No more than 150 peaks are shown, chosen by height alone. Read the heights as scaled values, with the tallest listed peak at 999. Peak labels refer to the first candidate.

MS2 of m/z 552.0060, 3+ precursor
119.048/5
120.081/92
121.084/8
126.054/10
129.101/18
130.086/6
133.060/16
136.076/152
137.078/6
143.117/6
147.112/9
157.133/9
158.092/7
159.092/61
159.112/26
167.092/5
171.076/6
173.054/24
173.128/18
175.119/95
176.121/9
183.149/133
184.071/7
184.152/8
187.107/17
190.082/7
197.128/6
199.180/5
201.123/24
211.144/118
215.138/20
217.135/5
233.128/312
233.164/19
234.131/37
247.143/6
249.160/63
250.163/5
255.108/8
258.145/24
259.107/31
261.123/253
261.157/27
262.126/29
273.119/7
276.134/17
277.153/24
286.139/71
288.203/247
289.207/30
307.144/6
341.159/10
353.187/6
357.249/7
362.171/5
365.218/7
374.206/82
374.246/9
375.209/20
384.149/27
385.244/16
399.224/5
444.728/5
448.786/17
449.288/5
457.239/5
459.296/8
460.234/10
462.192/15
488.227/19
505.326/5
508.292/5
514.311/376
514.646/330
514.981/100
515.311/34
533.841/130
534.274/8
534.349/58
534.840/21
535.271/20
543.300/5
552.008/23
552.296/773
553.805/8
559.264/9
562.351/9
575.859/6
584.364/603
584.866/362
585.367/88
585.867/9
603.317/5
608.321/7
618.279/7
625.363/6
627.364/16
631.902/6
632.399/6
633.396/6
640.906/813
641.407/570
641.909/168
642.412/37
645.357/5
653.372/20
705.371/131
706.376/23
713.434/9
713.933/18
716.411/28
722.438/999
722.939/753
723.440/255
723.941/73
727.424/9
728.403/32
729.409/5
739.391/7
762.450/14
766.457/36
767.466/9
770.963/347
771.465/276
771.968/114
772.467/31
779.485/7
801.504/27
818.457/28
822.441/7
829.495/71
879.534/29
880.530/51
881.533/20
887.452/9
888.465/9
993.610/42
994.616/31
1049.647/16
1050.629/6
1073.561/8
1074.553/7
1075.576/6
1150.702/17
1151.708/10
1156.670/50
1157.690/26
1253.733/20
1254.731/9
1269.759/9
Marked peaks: 175.119 y1, 288.203 y2, 448.786 y7^2, 505.326 y8^2, 533.841 y9^2, 584.364 y10^2, 640.906 y11^2, 722.438 y12^2, 770.963 y13^2, 514.311 y13^3, 211.144 b2, 374.206 b3, 645.357 b6, 158.092 y1-17, 653.372 y5-17, 766.457 y6-17, 879.534 y7-17, 1049.647 y9-17, 1150.702 y10-17, 631.902 y11-18^2, 713.434 y12-18^2, 762.450 y13-17^2, 562.351 b10-17^2, 183.149 a2, 552.008 precursor^3, 197.128 internal-IT-18, 215.138 internal-IT, 233.128 internal-PY-28, 249.160 internal-YI-28, 261.123 internal-PY, 277.153 internal-YI, 385.244 internal-ITGL, 136.076 immonium Y, 137.078 immonium Y M+1, 176.121 y1 M+1, 184.152 a2 M+1, 234.131 internal-PY-28 M+1, 250.163 internal-YI-28 M+1, 262.126 internal-PY M+1, 289.207 y2 M+1, 375.209 b3 M+1, 449.288 y7^2 M+1, 514.646 y13^3 M+1, 514.981 y13^3 M+2, 515.311 y13^3 M+3, 584.866 y10^2 M+1, 585.367 y10^2 M+2, 585.867 y10^2 M+3, 632.399 y11-18^2 M+1, 641.407 y11^2 M+1, 641.909 y11^2 M+2, 642.412 y11^2 M+3, 722.939 y12^2 M+1, 723.440 y12^2 M+2, 723.941 y12^2 M+3, 767.466 y6-17 M+1, 771.465 y13^2 M+1, 771.968 y13^2 M+2, 772.467 y13^2 M+3, 1151.708 y10-17 M+1
Likeliest peptide: LPYITGLIIRPELR
Confidence: firm
Competing matches: none close
Share of listed intensity explained: 78%
Backbone bonds with an ion: 9 of 13
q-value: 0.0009

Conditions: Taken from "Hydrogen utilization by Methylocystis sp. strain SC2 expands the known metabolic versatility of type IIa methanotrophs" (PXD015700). The analysed material came from Methylocystis hydrogenophila. Experimental condition: strain: SC2; material: cells. The protease here was trypsin. Mass spectrometer: Q Exactive.